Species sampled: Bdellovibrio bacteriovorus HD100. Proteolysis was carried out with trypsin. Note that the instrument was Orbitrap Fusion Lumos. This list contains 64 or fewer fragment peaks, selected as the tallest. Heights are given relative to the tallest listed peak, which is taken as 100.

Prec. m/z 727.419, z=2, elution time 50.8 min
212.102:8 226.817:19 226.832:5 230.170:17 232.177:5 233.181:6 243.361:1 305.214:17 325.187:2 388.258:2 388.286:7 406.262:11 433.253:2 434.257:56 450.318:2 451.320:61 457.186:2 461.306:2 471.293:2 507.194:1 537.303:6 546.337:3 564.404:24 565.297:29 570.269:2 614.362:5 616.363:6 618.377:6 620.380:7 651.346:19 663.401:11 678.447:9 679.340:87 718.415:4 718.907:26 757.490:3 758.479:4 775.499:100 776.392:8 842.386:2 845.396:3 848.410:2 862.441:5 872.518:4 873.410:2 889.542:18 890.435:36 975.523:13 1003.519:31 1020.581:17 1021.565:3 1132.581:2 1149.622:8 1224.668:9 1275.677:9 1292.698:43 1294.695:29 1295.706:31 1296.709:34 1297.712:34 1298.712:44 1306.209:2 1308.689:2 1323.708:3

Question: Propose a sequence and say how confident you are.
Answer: (tmtpro)-EMNPNIK(tmtpro) (secure, 99%)

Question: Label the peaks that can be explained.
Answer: 212.102 int NP, 305.214 intact tag, 325.187 int PNI, 388.258 y(4)^2, 406.262 a(1), 434.257 b(1), 451.320 y(1), 457.186 int MNPN, 537.303 a(2), 564.404 y(2), 565.297 b(2), 651.346 a(3), 678.447 y(3), 679.340 b(3), 718.415 precursor-18^2, 718.907 precursor-17^2, 757.490 y(4)-18, 758.479 y(4)-17, 775.499 y(4), 776.392 b(4), 862.441 a(5), 872.518 y(5)-17, 873.410 b(5)-17, 889.542 y(5), 890.435 b(5), 975.523 a(6), 1003.519 b(6), 1020.581 y(6)

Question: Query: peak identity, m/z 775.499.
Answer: The identity of the m/z 775.499 peak is y(4): the last 4 residues (PNIK), charge 1+.

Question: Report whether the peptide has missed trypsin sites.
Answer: Missed cleavages: none.

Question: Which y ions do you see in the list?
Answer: y1, y2, y3, y4, y5 and y6.

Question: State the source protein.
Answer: Cystathionine beta-synthase (Bd3796, Q6MGX3), residues 195 to 201.